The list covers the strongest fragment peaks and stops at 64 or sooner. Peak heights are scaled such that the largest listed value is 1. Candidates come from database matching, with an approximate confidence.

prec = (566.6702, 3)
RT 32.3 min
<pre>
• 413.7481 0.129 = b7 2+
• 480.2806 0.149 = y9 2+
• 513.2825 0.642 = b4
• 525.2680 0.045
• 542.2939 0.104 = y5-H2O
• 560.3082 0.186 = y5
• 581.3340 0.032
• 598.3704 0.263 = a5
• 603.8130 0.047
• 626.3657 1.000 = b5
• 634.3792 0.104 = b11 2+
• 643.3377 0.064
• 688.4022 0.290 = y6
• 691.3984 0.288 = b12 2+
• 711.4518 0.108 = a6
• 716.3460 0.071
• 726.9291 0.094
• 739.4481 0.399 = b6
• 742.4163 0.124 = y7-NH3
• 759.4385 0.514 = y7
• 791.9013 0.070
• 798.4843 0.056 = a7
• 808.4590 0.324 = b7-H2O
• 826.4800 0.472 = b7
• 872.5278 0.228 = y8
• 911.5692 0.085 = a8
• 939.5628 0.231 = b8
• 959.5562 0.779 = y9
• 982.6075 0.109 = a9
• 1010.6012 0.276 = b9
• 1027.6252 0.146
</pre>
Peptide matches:
- RLENLLSLAKENVAK (99%)
Modified residues: none
Share of listed intensity explained: 92%
Bond coverage: 9 of 14
Observed mass: 1696.989 Da

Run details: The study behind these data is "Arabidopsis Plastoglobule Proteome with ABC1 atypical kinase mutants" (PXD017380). Derived from Arabidopsis thaliana. Experimental condition: strain: Col-0; time: 2.5 weeks growth; medium: soil, 16 hour photoperiod. Digestion was done with trypsin. Instrument: Q Exactive.